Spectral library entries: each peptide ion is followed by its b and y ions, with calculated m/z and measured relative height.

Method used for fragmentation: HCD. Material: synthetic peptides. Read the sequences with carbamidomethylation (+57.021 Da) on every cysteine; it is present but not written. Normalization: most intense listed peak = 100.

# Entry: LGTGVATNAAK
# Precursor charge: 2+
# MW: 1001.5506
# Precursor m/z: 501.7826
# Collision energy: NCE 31
| m/e | abundance (%) | annotation |
| :-: | :-: | :-: |
| 147.1128 | 20.65 | y1 |
| 171.1128 | 22.96 | b2 |
| 218.1499 | 5.32 | y2 |
| 272.1605 | 11.41 | b3 |
| 329.1819 | 7.07 | b4 |
| 403.2299 | 9.23 | y4 |
| 416.7298 | 4.61 | y9 2+ |
| 504.2776 | 29.03 | y5 |
| 575.3148 | 100.00 | y6 |
| 674.3832 | 28.93 | y7 |
| 731.4046 | 51.17 | y8 |
| 832.4523 | 19.09 | y9 |
| 889.4738 | 48.14 | y10 |

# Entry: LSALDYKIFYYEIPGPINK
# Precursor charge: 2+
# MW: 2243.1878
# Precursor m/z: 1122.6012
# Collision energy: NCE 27
| m/e | abundance (%) | annotation |
| :-: | :-: | :-: |
| 147.1128 | 2.10 | y1 |
| 201.1234 | 1.62 | b2 |
| 261.1557 | 7.41 | y2 |
| 272.1605 | 2.19 | b3 |
| 471.2926 | 5.97 | y4 |
| 500.2715 | 8.36 | b5 |
| 528.3140 | 4.65 | y5 |
| 625.3668 | 100.00 | y6 |
| 663.3348 | 8.33 | b6 |
| 738.4509 | 12.72 | y7 |
| 791.4298 | 10.61 | b7 |
| 791.4374 | 10.61 | y13 2+ |
| 867.4935 | 7.35 | y8 |
| 872.9691 | 5.88 | y14 2+ |
| 904.5139 | 22.47 | b8 |
| 930.4825 | 2.98 | y15 2+ |
| 987.0246 | 2.40 | y16 2+ |
| 1022.5432 | 2.14 | y17 2+ |
| 1030.5568 | 12.61 | y9 |
| 1051.5823 | 10.61 | b9 |
| 1066.0592 | 3.19 | y18 2+ |
| 1193.6201 | 12.28 | y10 |
| 1214.6456 | 9.57 | b10 |
| 1340.6885 | 22.55 | y11 |
| 1377.7089 | 3.00 | b11 |
| 1453.7726 | 16.72 | y12 |
| 1506.7515 | 8.50 | b12 |
| 1581.8676 | 6.82 | y13 |
| 1619.8356 | 21.30 | b13 |
| 1744.9309 | 3.93 | y14 |
| 1773.9098 | 1.87 | b15 |
| 1859.9578 | 1.41 | y15 |
| 1984.0466 | 1.26 | b17 |

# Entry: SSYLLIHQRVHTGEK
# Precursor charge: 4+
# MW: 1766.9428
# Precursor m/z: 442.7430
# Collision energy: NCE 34
| m/e | abundance (%) | annotation |
| :-: | :-: | :-: |
| 147.1128 | 37.89 | y1 |
| 175.0713 | 26.17 | b2 |
| 276.1554 | 5.51 | y2 |
| 276.1559 | 5.51 | y7 3+ |
| 333.1768 | 15.21 | y3 |
| 338.1347 | 3.56 | b3 |
| 364.5284 | 14.40 | y9 3+ |
| 402.2230 | 11.31 | y10 3+ |
| 413.7301 | 4.02 | y7 2+ |
| 434.2245 | 25.24 | y4 |
| 439.9177 | 15.03 | y11 3+ |
| 451.2187 | 2.22 | b4 |
| 477.6124 | 15.58 | y12 3+ |
| 477.7594 | 19.32 | y8 2+ |
| 531.9669 | 4.11 | y13 3+ |
| 546.2889 | 98.05 | y9 2+ |
| 571.2834 | 12.57 | y5 |
| 602.8309 | 72.51 | y10 2+ |
| 659.3729 | 100.00 | y11 2+ |
| 670.3519 | 4.83 | y6 |
| 715.9150 | 57.86 | y12 2+ |
| 826.4530 | 8.76 | y7 |
| 954.5115 | 15.55 | y8 |
| 1091.5704 | 9.17 | y9 |

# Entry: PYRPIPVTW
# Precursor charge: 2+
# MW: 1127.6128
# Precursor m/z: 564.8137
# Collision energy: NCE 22
| m/e | abundance (%) | annotation |
| :-: | :-: | :-: |
| 205.0972 | 58.84 | y1 |
| 257.6423 | 0.09 | b4 2+ |
| 261.1234 | 1.09 | b2 |
| 306.1448 | 100.00 | y2 |
| 362.7107 | 10.43 | b6 2+ |
| 405.2133 | 0.74 | y3 |
| 412.2449 | 13.77 | b7 2+ |
| 417.2245 | 10.39 | b3 |
| 462.7687 | 51.76 | b8 2+ |
| 502.2660 | 30.86 | y4 |
| 514.2772 | 0.35 | b4 |
| 615.3501 | 0.11 | y5 |
| 627.3613 | 36.45 | b5 |
| 712.4028 | 4.09 | y6 |
| 724.4141 | 0.82 | b6 |
| 823.4825 | 55.62 | b7 |
| 868.5040 | 1.47 | y7 |
| 924.5302 | 38.21 | b8 |
| 1031.5673 | 0.83 | y8 |

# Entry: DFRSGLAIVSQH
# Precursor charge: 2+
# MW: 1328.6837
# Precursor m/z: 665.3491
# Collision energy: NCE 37
| m/e | abundance (%) | annotation |
| :-: | :-: | :-: |
| 156.0768 | 100.00 | y1 |
| 263.1026 | 1.05 | b2 |
| 284.1353 | 3.14 | y2 |
| 371.1674 | 13.68 | y3 |
| 374.1928 | 2.89 | b7 2+ |
| 419.2037 | 3.31 | b3 |
| 430.7349 | 1.16 | b8 2+ |
| 470.2358 | 4.99 | y4 |
| 480.2691 | 0.41 | b9 2+ |
| 506.2358 | 0.66 | b4 |
| 523.7851 | 0.60 | b10 2+ |
| 534.3015 | 0.45 | y10 2+ |
| 563.2573 | 0.82 | b5 |
| 583.3198 | 0.92 | y5 |
| 607.8356 | 4.03 | y11 2+ |
| 654.3569 | 0.75 | y6 |
| 676.3413 | 3.93 | b6 |
| 747.3784 | 22.88 | b7 |
| 824.4625 | 0.36 | y8 |
| 860.4625 | 23.30 | b8 |
| 911.4945 | 0.69 | y9 |
| 959.5309 | 7.58 | b9 |
| 1046.5629 | 6.63 | b10 |
| 1174.6215 | 7.51 | b11 |

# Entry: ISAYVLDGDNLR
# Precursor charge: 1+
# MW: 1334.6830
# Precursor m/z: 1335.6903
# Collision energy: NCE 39
| m/e | abundance (%) | annotation |
| :-: | :-: | :-: |
| 175.1190 | 54.30 | y1 |
| 201.1234 | 8.48 | b2 |
| 272.1605 | 20.58 | b3 |
| 288.2030 | 13.27 | y2 |
| 402.2459 | 80.27 | y3 |
| 435.2238 | 13.46 | b4 |
| 517.2729 | 2.98 | y4 |
| 534.2922 | 6.89 | b5 |
| 574.2944 | 100.00 | y5 |
| 647.3763 | 0.79 | b6 |
| 689.3213 | 4.77 | y6 |
| 802.4053 | 2.25 | y7 |
| 901.4738 | 2.78 | y8 |
| 1064.5371 | 1.29 | y9 |
| 1135.5742 | 1.08 | y10 |